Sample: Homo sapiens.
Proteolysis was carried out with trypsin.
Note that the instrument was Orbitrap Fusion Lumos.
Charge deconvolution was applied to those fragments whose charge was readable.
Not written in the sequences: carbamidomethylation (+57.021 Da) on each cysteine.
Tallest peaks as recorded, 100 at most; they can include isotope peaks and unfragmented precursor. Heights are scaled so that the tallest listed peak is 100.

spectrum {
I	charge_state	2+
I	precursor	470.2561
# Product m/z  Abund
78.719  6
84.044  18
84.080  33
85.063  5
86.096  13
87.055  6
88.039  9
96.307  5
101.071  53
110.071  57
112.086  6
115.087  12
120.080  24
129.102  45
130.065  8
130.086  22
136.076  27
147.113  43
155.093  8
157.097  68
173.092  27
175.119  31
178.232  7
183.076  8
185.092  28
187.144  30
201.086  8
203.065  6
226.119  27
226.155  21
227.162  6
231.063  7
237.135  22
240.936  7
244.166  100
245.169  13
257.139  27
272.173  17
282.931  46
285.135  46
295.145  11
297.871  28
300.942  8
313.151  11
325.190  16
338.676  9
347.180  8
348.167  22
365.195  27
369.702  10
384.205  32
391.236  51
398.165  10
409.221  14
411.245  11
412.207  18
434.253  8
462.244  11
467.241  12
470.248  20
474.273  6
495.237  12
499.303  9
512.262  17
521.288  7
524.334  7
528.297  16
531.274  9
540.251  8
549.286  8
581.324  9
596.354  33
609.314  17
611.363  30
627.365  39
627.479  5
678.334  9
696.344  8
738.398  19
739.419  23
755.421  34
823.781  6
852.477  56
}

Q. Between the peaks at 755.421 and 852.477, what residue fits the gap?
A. Measured gap 97.056 versus residue mass 97.053: a match to proline (P).

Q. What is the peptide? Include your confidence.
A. SPQVHFPK (firm, 99%)

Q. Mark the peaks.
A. 244.17 y2; 157.10 a2; 110.07 immonium H; 852.48 y7; 101.07 immonium Q; 391.24 y3; 129.10 y1-H2O; 147.11 y1; 627.37 y5; 755.42 y6; 84.08 immonium K-NH3; 384.21 internal VHF; 185.09 b2; 365.20 internal QVH; 120.08 immonium F; 130.09 y1-NH3; 226.16 y2-H2O; 738.40 y6-NH3; 84.04 immonium Q-NH3; 512.26 internal QVHF; 609.31 internal PQVHF; 325.19 internal PQV; 528.30 y4; 245.17 y2 iso1; 313.15 b3; 295.15 b3-H2O; 462.24 internal PQVH; 369.70 y6-NH3²⁺; 531.27 b5-H2O; 678.33 b6-H2O; 549.29 b5; 696.34 b6; 521.29 a5

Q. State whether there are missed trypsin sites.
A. The peptide contains none.

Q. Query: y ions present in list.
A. y1, y2, y3, y4, y5, y6 and y7.